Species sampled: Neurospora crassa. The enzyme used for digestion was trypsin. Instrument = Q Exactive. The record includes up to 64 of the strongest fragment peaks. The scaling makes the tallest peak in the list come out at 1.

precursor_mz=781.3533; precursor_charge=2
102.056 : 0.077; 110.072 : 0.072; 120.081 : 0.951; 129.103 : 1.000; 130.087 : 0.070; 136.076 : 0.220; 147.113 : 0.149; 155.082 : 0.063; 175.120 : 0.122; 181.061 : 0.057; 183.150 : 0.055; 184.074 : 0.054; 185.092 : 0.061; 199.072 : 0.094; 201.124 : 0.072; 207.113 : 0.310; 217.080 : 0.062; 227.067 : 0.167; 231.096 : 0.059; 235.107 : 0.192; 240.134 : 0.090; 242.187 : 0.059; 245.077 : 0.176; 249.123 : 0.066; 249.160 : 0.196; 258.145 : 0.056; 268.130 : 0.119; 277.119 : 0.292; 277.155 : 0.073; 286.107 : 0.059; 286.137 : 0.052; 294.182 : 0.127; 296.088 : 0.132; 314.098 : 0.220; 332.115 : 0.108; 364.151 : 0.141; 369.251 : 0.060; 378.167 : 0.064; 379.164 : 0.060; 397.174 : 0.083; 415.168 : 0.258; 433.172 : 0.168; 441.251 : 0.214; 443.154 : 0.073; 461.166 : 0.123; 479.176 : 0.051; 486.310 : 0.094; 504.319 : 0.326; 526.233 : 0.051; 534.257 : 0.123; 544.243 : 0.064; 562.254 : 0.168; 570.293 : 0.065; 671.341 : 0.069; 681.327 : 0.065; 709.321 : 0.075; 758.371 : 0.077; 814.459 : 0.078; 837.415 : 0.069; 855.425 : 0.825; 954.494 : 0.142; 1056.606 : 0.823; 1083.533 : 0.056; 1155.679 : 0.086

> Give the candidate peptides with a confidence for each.
EDSFEVPSTEFFK
P(correct): 99%

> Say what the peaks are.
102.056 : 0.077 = a1; 110.072 : 0.072 = unassigned; 120.081 : 0.951 = imm(F); 129.103 : 1.000 = y1-H2O; 130.087 : 0.070 = y1-NH3; 136.076 : 0.220 = unassigned; 147.113 : 0.149 = y1; 155.082 : 0.063 = unassigned; 175.120 : 0.122 = unassigned; 181.061 : 0.057 = unassigned; 183.150 : 0.055 = unassigned; 184.074 : 0.054 = unassigned; 185.092 : 0.061 = unassigned; 199.072 : 0.094 = unassigned; 201.124 : 0.072 = unassigned; 207.113 : 0.310 = unassigned; 217.080 : 0.062 = a2; 227.067 : 0.167 = b2-H2O; 231.096 : 0.059 = unassigned; 235.107 : 0.192 = unassigned; 240.134 : 0.090 = unassigned; 242.187 : 0.059 = unassigned; 245.077 : 0.176 = b2; 249.123 : 0.066 = unassigned; 249.160 : 0.196 = unassigned; 258.145 : 0.056 = unassigned; 268.130 : 0.119 = unassigned; 277.119 : 0.292 = unassigned; 277.155 : 0.073 = y2-NH3; 286.107 : 0.059 = unassigned; 286.137 : 0.052 = unassigned; 294.182 : 0.127 = y2; 296.088 : 0.132 = unassigned; 314.098 : 0.220 = b3-H2O; 332.115 : 0.108 = unassigned; 364.151 : 0.141 = int. SFE; 369.251 : 0.060 = unassigned; 378.167 : 0.064 = int. TEF; 379.164 : 0.060 = unassigned; 397.174 : 0.083 = unassigned; 415.168 : 0.258 = unassigned; 433.172 : 0.168 = unassigned; 441.251 : 0.214 = y3; 443.154 : 0.073 = unassigned; 461.166 : 0.123 = b4-H2O; 479.176 : 0.051 = b4; 486.310 : 0.094 = unassigned; 504.319 : 0.326 = unassigned; 526.233 : 0.051 = unassigned; 534.257 : 0.123 = unassigned; 544.243 : 0.064 = unassigned; 562.254 : 0.168 = int. PSTEF; 570.293 : 0.065 = y4; 671.341 : 0.069 = y5; 681.327 : 0.065 = unassigned; 709.321 : 0.075 = int. PSTEFF; 758.371 : 0.077 = y6; 814.459 : 0.078 = unassigned; 837.415 : 0.069 = y7-H2O; 855.425 : 0.825 = y7; 954.494 : 0.142 = y8; 1056.606 : 0.823 = unassigned; 1083.533 : 0.056 = y9; 1155.679 : 0.086 = unassigned

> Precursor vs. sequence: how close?
The m/z should be 781.3565 in theory, so the error is -4.1 ppm.

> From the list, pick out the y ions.
y1, y2, y3, y4, y5, y6, y7, y8 and y9.

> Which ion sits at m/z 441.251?
The peak at m/z 441.251 belongs to y3, i.e. the last 3 residues (FFK), charge 1+.